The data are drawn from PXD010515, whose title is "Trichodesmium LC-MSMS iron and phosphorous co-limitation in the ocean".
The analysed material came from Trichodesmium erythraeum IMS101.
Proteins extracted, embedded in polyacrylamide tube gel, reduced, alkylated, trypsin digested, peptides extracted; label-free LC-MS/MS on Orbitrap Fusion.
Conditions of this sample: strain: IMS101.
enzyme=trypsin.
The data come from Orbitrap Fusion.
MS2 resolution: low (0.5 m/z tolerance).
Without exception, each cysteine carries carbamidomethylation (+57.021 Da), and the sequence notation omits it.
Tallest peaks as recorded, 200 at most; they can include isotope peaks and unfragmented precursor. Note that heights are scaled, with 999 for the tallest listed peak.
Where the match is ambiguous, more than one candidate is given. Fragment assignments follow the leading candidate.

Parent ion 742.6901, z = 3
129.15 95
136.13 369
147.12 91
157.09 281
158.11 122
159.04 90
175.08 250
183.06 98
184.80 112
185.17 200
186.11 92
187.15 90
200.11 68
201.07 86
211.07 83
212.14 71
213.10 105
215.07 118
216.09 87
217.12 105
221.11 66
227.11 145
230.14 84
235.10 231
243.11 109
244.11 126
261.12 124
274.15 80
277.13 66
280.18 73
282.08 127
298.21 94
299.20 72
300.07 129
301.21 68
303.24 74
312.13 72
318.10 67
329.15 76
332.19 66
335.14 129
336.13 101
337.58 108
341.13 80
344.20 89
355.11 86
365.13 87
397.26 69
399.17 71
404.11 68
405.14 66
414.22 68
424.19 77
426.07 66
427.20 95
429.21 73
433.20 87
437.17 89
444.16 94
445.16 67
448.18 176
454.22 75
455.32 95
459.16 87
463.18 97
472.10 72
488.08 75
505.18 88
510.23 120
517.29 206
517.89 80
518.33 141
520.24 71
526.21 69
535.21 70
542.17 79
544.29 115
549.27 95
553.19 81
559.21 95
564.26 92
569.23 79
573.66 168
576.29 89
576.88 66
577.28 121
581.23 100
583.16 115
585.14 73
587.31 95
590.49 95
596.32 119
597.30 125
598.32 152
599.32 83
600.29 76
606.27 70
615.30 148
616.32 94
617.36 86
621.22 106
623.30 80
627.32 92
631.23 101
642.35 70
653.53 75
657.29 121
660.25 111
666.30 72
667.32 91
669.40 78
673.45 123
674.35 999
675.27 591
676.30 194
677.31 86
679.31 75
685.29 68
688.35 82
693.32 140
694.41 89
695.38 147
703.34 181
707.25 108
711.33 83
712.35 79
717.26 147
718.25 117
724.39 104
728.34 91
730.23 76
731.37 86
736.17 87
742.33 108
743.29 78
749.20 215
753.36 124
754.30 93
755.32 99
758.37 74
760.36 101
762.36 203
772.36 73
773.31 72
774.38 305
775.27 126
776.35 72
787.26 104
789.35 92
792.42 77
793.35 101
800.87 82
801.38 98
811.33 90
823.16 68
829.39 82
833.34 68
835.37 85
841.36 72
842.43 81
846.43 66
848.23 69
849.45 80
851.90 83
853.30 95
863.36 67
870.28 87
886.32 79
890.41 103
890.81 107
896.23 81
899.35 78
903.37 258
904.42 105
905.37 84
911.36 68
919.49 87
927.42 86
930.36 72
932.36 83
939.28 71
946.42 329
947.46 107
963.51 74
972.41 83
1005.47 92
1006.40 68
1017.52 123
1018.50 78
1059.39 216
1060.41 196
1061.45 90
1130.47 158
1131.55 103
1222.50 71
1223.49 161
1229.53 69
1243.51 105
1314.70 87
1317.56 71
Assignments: 674.35 = y5, 136.13 = immonium Y, 946.42 = b17²⁺, 157.09 = a2 or y1-H2O, 903.37 = y7, 175.08 = y1, 1059.39 = y9, 185.17 = b2, 448.18 = y3, 693.32 = y11²⁺, 335.14 = y2, 657.29 = y5-NH3, 577.28 = y4, 904.42 = y7 M+1, 559.21 = y4-H2O, 298.21 = b3, 789.35 = y6, 886.32 = y7-NH3, 280.18 = b3-H2O, 841.36 = b8, 1222.50 = y10, 318.10 = y2-NH3
First choice: AIIPFPDSYYGVNDPEICR (99%)
Formula: C101H148N24O31S | Monoisotopic mass: 2225.0463 Da | Precursor mass error: +1.0 ppm | Share of listed intensity explained: 20% | Backbone bonds with an ion: 12 of 18 | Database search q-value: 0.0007 | Species: Trichodesmium erythraeum | Residues the ladder does not order: A1-I2, P4-S8, G11-V12